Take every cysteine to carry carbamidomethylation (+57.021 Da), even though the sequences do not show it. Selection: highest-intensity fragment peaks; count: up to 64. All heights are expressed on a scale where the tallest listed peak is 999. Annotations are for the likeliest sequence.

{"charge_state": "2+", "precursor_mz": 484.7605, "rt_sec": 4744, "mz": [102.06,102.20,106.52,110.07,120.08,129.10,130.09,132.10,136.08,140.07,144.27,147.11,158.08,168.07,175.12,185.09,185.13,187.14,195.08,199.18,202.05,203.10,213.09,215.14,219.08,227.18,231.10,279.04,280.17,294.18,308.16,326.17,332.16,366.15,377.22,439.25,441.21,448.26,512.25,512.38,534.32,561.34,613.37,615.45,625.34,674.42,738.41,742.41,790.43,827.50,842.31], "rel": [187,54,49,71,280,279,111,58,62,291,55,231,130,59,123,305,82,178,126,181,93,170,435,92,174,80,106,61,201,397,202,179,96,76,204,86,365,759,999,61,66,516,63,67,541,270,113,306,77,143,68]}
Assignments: 147.11 -> y1 +K; 294.18 -> y2 +F; 441.21 -> y3 +M[+15.9949]; 512.25 -> y4 +A; 625.34 -> y5 +L; 738.41 -> y6 +L; 231.10 -> b2 +ET; 129.10 -> y1-H2O; 130.09 -> y1-NH3; 377.22 -> y3-CH4SO; 448.26 -> y4-CH4SO; 561.34 -> y5-CH4SO; 674.42 -> y6-CH4SO; 213.09 -> b2-H2O; 326.17 -> b3-H2O; 439.25 -> b4-H2O; 102.06 -> a1; 203.10 -> a2; 185.13 -> internal LA; 187.14 -> internal TL-CO; 199.18 -> internal LL-CO; 215.14 -> internal TL; 219.08 -> internal AM[+15.9949]; 227.18 -> internal LL; 332.16 -> internal LAM[+15.9949]; 366.15 -> internal AM[+15.9949]F; 120.08 -> immonium F
Matches:
- ETLLAM[+15.9949]FK [99%]
Formula: C44H73N9O13S
Calculated monoisotopic mass: 967.5049 Da
Intensity explained: 72%
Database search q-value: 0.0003
From protein: Threonine--tRNA ligase 1, cytoplasmic (TARS1, P26639)
Position in protein: 224-231
Neutral mass: 967.506 Da
Residues the ladder does not order: E1-T2

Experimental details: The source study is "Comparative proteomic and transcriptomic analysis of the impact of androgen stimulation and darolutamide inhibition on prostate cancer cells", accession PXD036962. The sample comes from Homo sapiens. Sample conditions: strain: VCaP; material: prostate cancer cell line. enzyme=trypsin. Instrument = Q Exactive Plus; fragmentation = HCD.